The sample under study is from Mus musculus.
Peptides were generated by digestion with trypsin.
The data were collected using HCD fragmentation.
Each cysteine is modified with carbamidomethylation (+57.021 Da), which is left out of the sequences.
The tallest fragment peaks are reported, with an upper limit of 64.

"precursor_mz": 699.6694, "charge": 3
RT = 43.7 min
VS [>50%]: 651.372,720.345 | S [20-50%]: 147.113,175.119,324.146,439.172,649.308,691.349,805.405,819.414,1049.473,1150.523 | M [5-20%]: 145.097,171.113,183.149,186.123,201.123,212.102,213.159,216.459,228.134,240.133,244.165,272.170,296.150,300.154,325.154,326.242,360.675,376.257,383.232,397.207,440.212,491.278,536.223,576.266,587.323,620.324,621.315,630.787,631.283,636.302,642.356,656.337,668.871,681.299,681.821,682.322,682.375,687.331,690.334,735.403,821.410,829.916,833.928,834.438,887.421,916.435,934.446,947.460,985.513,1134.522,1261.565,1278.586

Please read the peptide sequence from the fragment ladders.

For the precursor at m/z 699.6694 in charge state 3+, the neutral mass is 2095.986 Da.

y-ion ladder, read starting at the C-terminus, from H2O plus a proton (19.018):
y1 147.113: +128.095 = K
y3 376.257: +229.144 = tentatively K + T, order unknown
y4 491.278: +115.021 = D
y5 620.324: +129.046 = E
y7 805.405: +185.081 = tentatively A + N, or G + Q, order unknown
y8 934.446: +129.041 = E
y9 1049.473: +115.027 = D
y10 1150.523: +101.050 = T
y11 1278.586: +128.063 = Q
Subtract the last y ion from the whole peptide (MH+): 818.41 = residues left unassigned

b ions read from the N-terminal end; the starting point is a proton (1.007):
b2 324.146: +323.139 = tentatively H + W, order unknown
b3 439.172: +115.026 = D
b4 536.223: +97.051 = P
b5 649.308: +113.085 = L/I
b6 720.345: +71.037 = A
b7 819.414: +99.069 = V
b8 947.460: +128.046 = Q

These steps get as far as <323.139>DPLAVQTDE<185.081>ED<229.144>K, leaving the gaps open. Any L could be I.

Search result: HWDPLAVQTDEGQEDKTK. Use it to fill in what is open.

Gap 323.139 -> HW (323.138)
Gap 185.081 -> GQ (185.080)
Gap 229.144 -> KT (229.143)
Calculated mass 2095.981 Da; observed 2095.986 Da.

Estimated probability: 0.99
Identified fragments: 720.345: b(6) | 1150.523: y(10) | 819.414: b(7) | 649.308: b(5) | 439.172: b(3) | 805.405: y(7) | 1049.473: y(9) | 324.146: b(2) | 147.113: y(1) | 934.446: y(8) | 1261.565: y(11)-NH3 | 228.134: int. VQ | 829.916: y(15)++ | 1278.586: y(11) | 631.283: y(11)-NH3++ | 620.324: y(5) | 376.257: y(3) | 296.150: a(2) | 536.223: b(4) | 947.460: b(8) | 360.675: b(6)++ | 916.435: y(8)-H2O | 887.421: y(16)++ | 491.278: y(4) | 821.410: y(15)-NH3++ | 621.315: a(5) | 325.154: b(5)++ | 397.207: int. DPLA | 171.113: int. AV | 630.787: y(11)-H2O++